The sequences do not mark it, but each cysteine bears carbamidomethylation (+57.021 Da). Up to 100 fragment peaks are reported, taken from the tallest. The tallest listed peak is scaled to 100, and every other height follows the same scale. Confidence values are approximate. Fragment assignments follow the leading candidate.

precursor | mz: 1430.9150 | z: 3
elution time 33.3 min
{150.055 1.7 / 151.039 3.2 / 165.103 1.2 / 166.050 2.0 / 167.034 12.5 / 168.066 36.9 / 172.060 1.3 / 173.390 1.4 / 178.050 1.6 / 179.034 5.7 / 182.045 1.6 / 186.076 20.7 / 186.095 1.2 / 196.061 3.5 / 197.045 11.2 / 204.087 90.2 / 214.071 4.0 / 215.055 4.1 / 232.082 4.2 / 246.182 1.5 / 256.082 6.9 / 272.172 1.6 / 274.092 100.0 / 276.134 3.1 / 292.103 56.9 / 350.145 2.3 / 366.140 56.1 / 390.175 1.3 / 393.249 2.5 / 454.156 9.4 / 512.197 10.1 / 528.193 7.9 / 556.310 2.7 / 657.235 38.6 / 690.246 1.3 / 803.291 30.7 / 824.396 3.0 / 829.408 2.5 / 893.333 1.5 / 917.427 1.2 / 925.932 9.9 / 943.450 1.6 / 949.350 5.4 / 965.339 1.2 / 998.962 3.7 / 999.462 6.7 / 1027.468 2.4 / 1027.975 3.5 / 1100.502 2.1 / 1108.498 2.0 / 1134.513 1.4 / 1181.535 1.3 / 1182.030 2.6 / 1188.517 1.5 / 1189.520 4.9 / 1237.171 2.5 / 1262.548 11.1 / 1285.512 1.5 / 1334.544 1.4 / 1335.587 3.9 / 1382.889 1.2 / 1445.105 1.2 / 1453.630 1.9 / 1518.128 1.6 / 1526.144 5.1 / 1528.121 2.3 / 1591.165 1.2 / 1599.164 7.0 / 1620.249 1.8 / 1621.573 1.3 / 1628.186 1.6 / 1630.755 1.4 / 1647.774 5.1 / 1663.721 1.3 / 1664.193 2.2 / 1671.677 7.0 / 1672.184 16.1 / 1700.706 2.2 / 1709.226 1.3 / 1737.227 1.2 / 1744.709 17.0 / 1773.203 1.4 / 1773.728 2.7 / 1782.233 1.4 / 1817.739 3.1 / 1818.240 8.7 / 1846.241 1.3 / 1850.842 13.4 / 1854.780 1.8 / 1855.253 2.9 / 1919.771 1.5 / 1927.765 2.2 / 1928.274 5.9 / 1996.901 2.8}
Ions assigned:
246.18: y2
393.25: y3
556.31: y4
829.41: y7
943.45: y8
168.07: HexNAc-2H2O oxonium
186.08: HexNAc-H2O oxonium
204.09: HexNAc oxonium
274.09: NeuAc-H2O oxonium
292.10: NeuAc oxonium
366.14: HexHexNAc oxonium
512.20: HexHexNAcFuc oxonium
528.19: Hex2HexNAc oxonium
657.24: HexHexNAcNeuAc oxonium
824.40: Y0^2
925.93: Y1^2
998.96: Y1+Fuc^2
1027.47: Y2^2
1100.50: Y2+Fuc^2
1108.50: Y3^2
1189.52: Y4^2
1647.77: Y0
1850.84: Y1
1996.90: Y1+Fuc
276.13: int(FQ)
390.18: int(FQN)
999.46: Y1+Fuc^2 M+1
1027.98: Y2^2 M+1
Top candidate: LAFQNMN(+2641.93)GSEYFVK isolated at M+1
Assignment confidence: 90%
Competing matches: -
Modified residues: an N-glycan of composition HexNAc4Hex5Fuc1NeuAc3 on N7; Monoisotopic mass: 4288.7021 Da; Explained intensity: 66%; Backbone bonds with an ion: 5 of 13; From protein: Mesothelin (MSLN, Q13421); Position in protein: 490-503; Observed mass: 4289.723 Da (M+1 peak); Order not fixed by the main ion series: L1-M6, G8-E10, V13-K14

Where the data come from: Material from Homo sapiens was analysed. The study maps the protease cleavage sites that release shed mesothelin (MSLN) from cells, to support an antibody and CAR T cells that bind the juxta-membrane region. Shed MSLN was immunoaffinity-purified from patient ascites, fractionated and trypsin-digested to identify its C-terminal ends by LC-MS. Enzyme used for proteolysis: trypsin. The instrument was Orbitrap Fusion.